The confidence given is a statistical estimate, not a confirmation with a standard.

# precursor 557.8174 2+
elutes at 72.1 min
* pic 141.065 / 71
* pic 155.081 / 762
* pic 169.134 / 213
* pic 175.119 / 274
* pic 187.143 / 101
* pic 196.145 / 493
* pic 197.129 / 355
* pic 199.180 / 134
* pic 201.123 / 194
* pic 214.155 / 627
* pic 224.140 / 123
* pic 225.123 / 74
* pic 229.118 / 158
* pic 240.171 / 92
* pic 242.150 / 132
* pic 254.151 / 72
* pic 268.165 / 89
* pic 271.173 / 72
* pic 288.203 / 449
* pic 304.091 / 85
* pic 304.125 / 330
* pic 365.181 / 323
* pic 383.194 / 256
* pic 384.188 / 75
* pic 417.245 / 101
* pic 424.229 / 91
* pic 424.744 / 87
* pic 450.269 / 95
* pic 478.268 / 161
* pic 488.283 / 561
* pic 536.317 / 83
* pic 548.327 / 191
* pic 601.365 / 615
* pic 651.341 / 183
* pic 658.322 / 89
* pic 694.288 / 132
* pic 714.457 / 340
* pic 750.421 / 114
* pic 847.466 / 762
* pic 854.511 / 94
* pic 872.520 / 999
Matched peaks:
155.081 b2
175.119 y1
240.171 a3
268.165 b3
271.173 y2-NH3
288.203 y2
536.317 y4
651.341 y5
750.421 y6
847.466 y7
Interpretation: GPLPVDTFLR
Confidence: 0.99
Formula: C52H83N13O14
Calculated monoisotopic mass: 1113.6182 Da
Share of listed intensity explained: 28%
Cleavages seen: 7 of 9
From protein: Extracellular calcium-sensing receptor (CASR, P35384)
Position in protein: 367-376
Taxon: Bos taurus

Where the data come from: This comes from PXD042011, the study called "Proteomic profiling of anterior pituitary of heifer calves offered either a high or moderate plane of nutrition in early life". Source species: Bos taurus. enzyme=trypsin. Run on Q Exactive HF, fragmented with HCD.